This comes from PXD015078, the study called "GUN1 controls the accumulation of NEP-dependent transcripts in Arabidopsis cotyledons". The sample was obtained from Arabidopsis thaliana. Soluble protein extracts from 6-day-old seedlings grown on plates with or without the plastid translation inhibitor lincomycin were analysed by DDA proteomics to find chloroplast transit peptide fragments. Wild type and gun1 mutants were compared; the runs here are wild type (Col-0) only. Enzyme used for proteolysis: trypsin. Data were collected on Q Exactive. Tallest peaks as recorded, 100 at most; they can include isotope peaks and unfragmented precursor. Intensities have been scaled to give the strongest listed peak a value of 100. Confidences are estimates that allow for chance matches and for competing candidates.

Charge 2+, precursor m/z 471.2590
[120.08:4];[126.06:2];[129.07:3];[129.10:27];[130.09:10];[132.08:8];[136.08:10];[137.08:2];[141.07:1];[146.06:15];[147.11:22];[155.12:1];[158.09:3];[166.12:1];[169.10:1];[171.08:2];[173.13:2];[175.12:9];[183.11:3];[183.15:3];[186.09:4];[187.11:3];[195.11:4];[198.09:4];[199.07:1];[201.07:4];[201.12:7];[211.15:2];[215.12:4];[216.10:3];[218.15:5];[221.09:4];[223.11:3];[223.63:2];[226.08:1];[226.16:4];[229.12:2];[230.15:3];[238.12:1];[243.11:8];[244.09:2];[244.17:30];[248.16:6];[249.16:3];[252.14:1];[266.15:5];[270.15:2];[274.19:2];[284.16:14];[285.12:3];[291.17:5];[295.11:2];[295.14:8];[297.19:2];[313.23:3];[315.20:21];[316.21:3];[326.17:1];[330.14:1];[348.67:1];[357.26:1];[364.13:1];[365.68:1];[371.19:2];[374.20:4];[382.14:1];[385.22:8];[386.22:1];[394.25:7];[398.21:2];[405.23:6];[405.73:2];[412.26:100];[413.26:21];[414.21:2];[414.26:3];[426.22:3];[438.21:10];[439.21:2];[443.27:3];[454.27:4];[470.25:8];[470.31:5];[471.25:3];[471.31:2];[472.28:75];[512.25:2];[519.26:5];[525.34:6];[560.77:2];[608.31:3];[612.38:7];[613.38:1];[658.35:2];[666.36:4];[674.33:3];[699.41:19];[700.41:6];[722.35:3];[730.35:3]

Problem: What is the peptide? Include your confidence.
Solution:
1. GGQSSIPPAK	99%

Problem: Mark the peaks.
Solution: {"129.10": "y1-H2O", "130.09": "y1-NH3", "147.11": "y1", "158.09": "internal GQ-CO", "169.10": "internal PA", "183.15": "internal IP-CO", "186.09": "internal GQ", "195.11": "internal PP", "198.09": "internal QS-H2O", "201.12": "y2-NH3", "211.15": "internal IP", "215.12": "a3", "216.10": "internal QS", "218.15": "y2", "226.08": "b3-NH3", "243.11": "b3", "297.19": "y3-H2O", "315.20": "y3", "316.21": "y3 13C", "330.14": "b4", "394.25": "y4-H2O", "405.23": "y8-H2O^2", "405.73": "y8-H2O^2 13C", "412.26": "y4", "413.26": "y4 13C", "414.26": "y4 13C2", "512.25": "b6-H2O", "525.34": "y5", "612.38": "y6", "613.38": "y6 13C", "699.41": "y7", "700.41": "y7 13C"}